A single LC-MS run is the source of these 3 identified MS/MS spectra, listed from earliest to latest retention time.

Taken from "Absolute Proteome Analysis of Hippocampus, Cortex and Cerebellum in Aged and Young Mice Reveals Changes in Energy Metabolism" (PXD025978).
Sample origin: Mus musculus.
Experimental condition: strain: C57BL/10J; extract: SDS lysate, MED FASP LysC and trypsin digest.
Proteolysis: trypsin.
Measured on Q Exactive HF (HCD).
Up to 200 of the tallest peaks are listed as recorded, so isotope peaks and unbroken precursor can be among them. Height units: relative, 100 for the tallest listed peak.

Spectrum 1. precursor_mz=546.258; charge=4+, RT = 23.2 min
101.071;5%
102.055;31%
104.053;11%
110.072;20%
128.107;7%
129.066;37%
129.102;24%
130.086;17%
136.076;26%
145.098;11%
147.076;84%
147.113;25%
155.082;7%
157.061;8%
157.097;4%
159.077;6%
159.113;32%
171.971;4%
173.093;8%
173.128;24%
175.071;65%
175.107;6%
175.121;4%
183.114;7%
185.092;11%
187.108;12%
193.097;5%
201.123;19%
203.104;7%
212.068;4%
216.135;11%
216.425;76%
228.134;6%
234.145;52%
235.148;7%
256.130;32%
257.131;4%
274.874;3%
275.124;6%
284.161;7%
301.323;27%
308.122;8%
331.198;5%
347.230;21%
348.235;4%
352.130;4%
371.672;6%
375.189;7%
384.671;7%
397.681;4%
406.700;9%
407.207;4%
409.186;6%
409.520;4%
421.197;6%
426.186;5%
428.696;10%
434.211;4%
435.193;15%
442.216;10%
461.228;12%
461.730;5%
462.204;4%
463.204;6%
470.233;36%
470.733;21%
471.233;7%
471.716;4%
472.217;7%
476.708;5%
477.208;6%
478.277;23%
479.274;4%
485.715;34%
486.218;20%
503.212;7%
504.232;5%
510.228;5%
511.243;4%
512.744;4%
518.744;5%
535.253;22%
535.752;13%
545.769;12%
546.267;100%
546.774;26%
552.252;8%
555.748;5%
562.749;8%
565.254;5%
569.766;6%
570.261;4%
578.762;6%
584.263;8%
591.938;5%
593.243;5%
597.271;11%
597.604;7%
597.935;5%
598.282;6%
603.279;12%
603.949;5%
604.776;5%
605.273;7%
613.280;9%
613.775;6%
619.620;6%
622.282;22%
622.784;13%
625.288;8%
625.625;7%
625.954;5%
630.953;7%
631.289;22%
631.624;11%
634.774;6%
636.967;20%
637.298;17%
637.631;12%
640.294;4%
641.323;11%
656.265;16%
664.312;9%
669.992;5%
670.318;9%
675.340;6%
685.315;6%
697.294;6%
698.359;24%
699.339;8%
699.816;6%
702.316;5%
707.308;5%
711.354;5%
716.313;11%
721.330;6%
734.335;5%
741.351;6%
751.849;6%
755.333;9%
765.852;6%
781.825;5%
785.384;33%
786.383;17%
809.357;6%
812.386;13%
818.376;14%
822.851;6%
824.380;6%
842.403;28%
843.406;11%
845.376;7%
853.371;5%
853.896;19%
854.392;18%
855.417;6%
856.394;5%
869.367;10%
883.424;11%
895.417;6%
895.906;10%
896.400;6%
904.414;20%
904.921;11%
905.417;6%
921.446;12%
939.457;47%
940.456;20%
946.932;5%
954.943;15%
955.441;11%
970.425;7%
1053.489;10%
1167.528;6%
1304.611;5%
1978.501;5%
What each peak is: 101.07 = AG-CO internal, 104.05 = immonium M, 110.07 = immonium H, 129.07 = AG internal, 129.10 = y1-H2O, 130.09 = y1-NH3, 136.08 = immonium Y, 145.10 = TA-CO internal, 147.08 = a2, 147.11 = y1, 155.08 = PG internal, 157.06 = b2-H2O, 159.11 = SV-CO internal, 173.09 = TA internal, 173.13 = VT-CO internal, 175.07 = b2, 175.11 = TT-CO internal, 183.11 = VT-H2O internal, 185.09 = TT-H2O internal, 187.11 = SV internal, 201.12 = VT internal, 203.10 = TT internal, 216.14 = y2-H2O, 234.15 = y2, 235.15 = y2 M+1, 256.13 = b3-H2O, 257.13 = b3-H2O M+1, 275.12 = HH internal, 308.12 = SGY internal, 347.23 = y3, 348.24 = y3 M+1, 352.13 = GYM internal, 375.19 = b4, 461.23 = y9-H2O++, 461.73 = y9-H2O++ M+1, 463.20 = HNNP internal, 470.23 = y9++, 470.73 = y9++ M+1, 471.23 = y9++ M+2, 478.28 = y4, 503.21 = HHNN internal, 518.74 = y10-NH3++, 565.25 = b11++, 593.24 = PGSGYM internal, 603.28 = y17+++, 613.28 = b12-H2O++, 622.28 = b12++, 622.78 = b12++ M+1, 636.97 = y18+++, 637.30 = y18+++ M+1, 637.63 = y18+++ M+2, 641.32 = y5, 669.99 = y19+++, 698.36 = y6, 721.33 = y13++, 734.34 = b15-NH3++, 741.35 = b8, 785.38 = y7, 786.38 = y7 M+1, 809.36 = y15-H2O++, 818.38 = y15++, 842.40 = y8, 843.41 = y8 M+1, 845.38 = y16-NH3++, 853.90 = y16++, 854.39 = y16++ M+1, 895.42 = y17-H2O++, 895.91 = y17-NH3++, 904.41 = y17++, 904.92 = y17++ M+1, 905.42 = y17++ M+2, 921.45 = y9-H2O, 939.46 = y9, 940.46 = y9 M+1, 954.94 = y18++, 955.44 = y18++ M+1, 1053.49 = y10, 1167.53 = y11, 1304.61 = y12
Candidate: SSVTTAGHHHNNPGSGYMLSK
How sure: 99%
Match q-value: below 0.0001
Taxon: Mus musculus

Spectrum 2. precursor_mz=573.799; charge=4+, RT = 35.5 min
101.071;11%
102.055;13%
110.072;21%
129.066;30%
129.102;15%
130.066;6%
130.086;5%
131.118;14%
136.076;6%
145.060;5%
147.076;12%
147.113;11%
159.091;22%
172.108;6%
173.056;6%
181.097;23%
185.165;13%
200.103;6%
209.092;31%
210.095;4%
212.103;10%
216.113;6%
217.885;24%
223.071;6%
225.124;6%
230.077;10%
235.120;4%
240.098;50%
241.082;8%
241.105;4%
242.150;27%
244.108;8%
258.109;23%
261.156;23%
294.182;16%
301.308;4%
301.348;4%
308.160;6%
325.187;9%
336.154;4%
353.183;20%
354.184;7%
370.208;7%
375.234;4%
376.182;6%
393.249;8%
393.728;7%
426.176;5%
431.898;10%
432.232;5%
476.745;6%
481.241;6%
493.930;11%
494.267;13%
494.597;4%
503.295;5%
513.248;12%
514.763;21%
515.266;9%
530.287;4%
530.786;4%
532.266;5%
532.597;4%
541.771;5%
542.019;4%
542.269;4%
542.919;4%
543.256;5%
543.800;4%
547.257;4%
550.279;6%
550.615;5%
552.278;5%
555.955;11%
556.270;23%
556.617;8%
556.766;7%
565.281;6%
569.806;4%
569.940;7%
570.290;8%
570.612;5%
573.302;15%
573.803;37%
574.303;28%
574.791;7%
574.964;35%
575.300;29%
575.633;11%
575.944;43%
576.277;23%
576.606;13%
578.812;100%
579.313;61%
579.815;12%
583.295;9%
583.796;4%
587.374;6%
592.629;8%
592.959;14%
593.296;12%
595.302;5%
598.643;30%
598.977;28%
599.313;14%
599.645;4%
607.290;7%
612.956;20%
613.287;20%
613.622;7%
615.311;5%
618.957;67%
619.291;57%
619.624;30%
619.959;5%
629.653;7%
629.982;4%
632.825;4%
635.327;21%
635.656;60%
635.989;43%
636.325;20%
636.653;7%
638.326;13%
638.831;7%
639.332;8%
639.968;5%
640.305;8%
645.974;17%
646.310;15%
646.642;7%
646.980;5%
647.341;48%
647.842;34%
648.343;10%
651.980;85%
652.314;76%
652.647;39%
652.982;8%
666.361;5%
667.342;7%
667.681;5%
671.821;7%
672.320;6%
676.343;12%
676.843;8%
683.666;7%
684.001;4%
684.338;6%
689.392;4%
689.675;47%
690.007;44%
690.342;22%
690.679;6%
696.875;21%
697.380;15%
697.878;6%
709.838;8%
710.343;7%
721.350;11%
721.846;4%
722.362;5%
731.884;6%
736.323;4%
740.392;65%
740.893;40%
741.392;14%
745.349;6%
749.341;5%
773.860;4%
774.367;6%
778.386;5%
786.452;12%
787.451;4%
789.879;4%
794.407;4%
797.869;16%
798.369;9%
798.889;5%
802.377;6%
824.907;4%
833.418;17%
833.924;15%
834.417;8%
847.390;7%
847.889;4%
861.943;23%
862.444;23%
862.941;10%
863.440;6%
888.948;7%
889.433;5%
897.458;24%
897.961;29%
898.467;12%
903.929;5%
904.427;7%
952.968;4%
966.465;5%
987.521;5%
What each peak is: 101.07 = immonium Q, 102.06 = a1, 110.07 = immonium H, 129.10 = y1-H2O, 130.09 = y1-NH3, 147.11 = y1, 159.09 = immonium W, 240.10 = b2-H2O, 241.08 = b2-NH3, 258.11 = b2, 353.18 = b3-H2O, 354.18 = b3-H2O M+1, 370.21 = QLQ internal, 431.90 = y11+++, 432.23 = y11+++ M+1, 481.24 = b4-H2O, 493.93 = y13+++, 494.27 = y13+++ M+1, 494.60 = y13+++ M+2, 530.29 = y9++, 530.79 = y9++ M+1, 552.28 = b5-H2O, 555.96 = y14+++, 569.81 = y10-H2O++, 570.29 = b5, 578.81 = y10++, 579.31 = y10++ M+1, 579.82 = y10++ M+2, 587.37 = y4, 598.64 = y16+++, 598.98 = y16+++ M+1, 599.31 = y16+++ M+2, 599.65 = y16+++ M+3, 647.34 = y11++, 647.84 = y11++ M+1, 648.34 = y11++ M+2, 696.88 = y12++, 697.38 = y12++ M+1, 697.88 = y12++ M+2, 731.88 = y13-NH3++, 740.39 = y13++, 740.89 = y13++ M+1, 741.39 = y13++ M+2, 861.94 = y15++, 862.44 = y15++ M+1, 862.94 = y15++ M+2, 863.44 = y15++ M+3, 888.95 = y16-NH3++, 897.46 = y16++, 897.96 = y16++ M+1, 898.47 = y16++ M+2, 952.97 = y17-NH3++
Candidate: EQLQAGWSVHPGAQTDRQRK
How sure: 90%
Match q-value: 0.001
Taxon: Mus musculus

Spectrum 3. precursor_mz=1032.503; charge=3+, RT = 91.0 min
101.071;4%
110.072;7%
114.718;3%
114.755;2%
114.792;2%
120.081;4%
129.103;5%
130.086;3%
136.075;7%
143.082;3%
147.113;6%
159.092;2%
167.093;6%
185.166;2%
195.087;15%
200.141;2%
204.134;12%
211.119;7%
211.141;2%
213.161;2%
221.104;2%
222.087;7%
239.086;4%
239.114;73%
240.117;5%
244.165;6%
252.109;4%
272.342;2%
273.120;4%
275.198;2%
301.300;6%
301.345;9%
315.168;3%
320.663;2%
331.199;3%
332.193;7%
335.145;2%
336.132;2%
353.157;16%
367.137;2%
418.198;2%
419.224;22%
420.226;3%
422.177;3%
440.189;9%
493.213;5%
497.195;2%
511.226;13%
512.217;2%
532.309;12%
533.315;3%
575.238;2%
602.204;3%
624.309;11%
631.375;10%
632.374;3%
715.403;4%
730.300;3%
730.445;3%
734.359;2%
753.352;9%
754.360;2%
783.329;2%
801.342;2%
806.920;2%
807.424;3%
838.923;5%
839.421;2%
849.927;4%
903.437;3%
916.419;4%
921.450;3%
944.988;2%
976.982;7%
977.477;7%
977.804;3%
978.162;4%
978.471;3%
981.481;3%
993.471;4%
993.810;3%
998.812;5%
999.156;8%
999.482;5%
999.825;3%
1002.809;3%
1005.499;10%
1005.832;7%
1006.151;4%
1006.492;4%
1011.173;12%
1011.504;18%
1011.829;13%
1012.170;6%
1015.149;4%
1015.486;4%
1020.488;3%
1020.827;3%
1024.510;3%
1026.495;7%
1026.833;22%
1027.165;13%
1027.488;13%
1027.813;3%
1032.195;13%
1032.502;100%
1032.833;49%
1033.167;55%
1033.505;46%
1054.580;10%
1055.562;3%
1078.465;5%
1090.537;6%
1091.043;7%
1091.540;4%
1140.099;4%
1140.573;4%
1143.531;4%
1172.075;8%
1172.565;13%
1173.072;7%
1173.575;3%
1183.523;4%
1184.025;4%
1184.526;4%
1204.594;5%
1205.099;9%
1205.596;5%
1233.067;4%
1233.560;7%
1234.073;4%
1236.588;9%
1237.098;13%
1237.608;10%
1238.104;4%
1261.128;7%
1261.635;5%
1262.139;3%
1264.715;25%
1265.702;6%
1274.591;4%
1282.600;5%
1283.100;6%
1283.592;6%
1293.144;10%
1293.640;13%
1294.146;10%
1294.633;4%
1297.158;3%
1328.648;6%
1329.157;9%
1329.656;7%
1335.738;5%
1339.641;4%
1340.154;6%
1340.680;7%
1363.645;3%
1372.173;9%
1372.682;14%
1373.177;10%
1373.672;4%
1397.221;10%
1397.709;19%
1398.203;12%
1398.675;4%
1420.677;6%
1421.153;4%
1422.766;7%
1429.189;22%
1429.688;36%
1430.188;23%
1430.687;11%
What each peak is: 101.07 = immonium Q, 110.07 = immonium H, 120.08 = immonium F, 129.10 = y1-H2O, 130.09 = y1-NH3, 136.08 = immonium Y, 147.11 = y1, 185.17 = LV-CO internal, 204.13 = y2, 211.12 = a2, 213.16 = LV internal, 221.10 = b2-H2O, 239.11 = b2, 240.12 = b2 M+1, 252.11 = HN internal, 273.12 = NSA internal, 315.17 = y3-NH3, 332.19 = y3, 335.15 = b3-H2O, 336.13 = b3-NH3, 353.16 = b3, 419.22 = y4, 420.23 = y4 M+1, 422.18 = b4-H2O, 440.19 = b4, 493.21 = b5-H2O, 511.23 = b5, 532.31 = y5, 533.32 = y5 M+1, 624.31 = b6, 631.38 = y6, 632.37 = y6 M+1, 730.45 = y7, 753.35 = b7, 754.36 = b7 M+1, 838.92 = y16++, 839.42 = y16++ M+1, 903.44 = y17++, 916.42 = b8, 944.99 = y18-CH4SO++, 976.98 = y18++, 977.48 = y18++ M+1, 998.81 = y27+++, 1011.17 = parent-CH4SO+++, 1011.50 = parent-CH4SO+++ M+1, 1024.51 = y19-H2O++, 1026.50 = parent-H2O+++, 1026.83 = parent-NH3+++, 1027.17 = parent-NH3+++ M+1, 1032.50 = parent+++, 1032.83 = parent+++ M+1, 1033.17 = parent+++ M+2, 1033.51 = parent+++ M+3, 1078.47 = b19++, 1090.54 = y20++, 1091.04 = y20++ M+1, 1091.54 = y20++ M+2, 1143.53 = b10, 1172.08 = y21++, 1183.52 = b21++, 1184.03 = b21++ M+1, 1184.53 = b21++ M+2, 1204.59 = y22-CH4SO++, 1205.10 = y22-CH4SO++ M+1, 1205.60 = y22-CH4SO++ M+2, 1233.07 = b22++, 1233.56 = b22++ M+1, 1236.59 = y22++, 1237.10 = y22++ M+1, 1237.61 = y22++ M+2, 1238.10 = y22++ M+3, 1282.60 = b23++, 1283.10 = b23++ M+1, 1283.59 = b23++ M+2, 1293.14 = y23++, 1293.64 = y23++ M+1, 1294.15 = y23++ M+2, 1328.65 = y24++, 1329.16 = y24++ M+1, 1329.66 = y24++ M+2, 1363.65 = y25-NH3++, 1372.17 = y25++, 1372.68 = y25++ M+1, 1373.18 = y25++ M+2, 1373.67 = y25++ M+3, 1420.68 = y26-NH3++, 1429.19 = y26++, 1429.69 = y26++ M+1, 1430.19 = y26++ M+2, 1430.69 = y26++ M+3
Candidate: THNSALEYNIFEGM[Oxidation]ECRGSPLVVISQGK
How sure: 99%
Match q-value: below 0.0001
Taxon: Mus musculus